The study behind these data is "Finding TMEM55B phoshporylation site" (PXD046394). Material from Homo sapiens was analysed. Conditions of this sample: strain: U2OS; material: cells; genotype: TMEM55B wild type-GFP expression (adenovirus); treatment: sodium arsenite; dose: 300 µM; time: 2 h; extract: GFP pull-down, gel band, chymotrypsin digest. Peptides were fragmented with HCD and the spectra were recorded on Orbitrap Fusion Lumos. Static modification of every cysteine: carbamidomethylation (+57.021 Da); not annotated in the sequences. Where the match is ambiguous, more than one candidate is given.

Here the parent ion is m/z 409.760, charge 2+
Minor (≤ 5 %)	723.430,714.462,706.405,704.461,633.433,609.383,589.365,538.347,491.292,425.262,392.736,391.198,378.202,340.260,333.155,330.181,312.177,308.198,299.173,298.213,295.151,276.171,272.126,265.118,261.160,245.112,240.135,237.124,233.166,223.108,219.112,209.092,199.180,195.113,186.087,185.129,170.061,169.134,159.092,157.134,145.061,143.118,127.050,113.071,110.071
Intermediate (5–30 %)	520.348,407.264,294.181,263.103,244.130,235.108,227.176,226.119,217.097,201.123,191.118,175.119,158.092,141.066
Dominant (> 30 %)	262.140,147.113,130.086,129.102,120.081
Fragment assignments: y1 at 147.113; Imm-F at 120.081; y1-NH3 at 130.086; y1-H2O at 129.102; a2 at 158.092; y2 at 294.181; y4 at 520.348; internal-LL at 227.176; y3 at 407.264; internal-LL-CO at 199.180; b2 at 186.087; y5 at 633.433; internal-LF-CO at 233.166; b3 at 299.173; internal-AL-CO at 157.134; y2-H2O at 276.171; internal-AL at 185.129; internal-LLL at 340.260; internal-ALL at 298.213; internal-LF at 261.160
Candidate peptides:
1. NALLLFK [very high, 99%]
Theoretical neutral mass: 817.5062 Da
Backbone bonds with an ion: 5 of 6
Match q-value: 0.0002
Protein's organism: Homo sapiens
Residues whose order the peaks leave open: N1-A2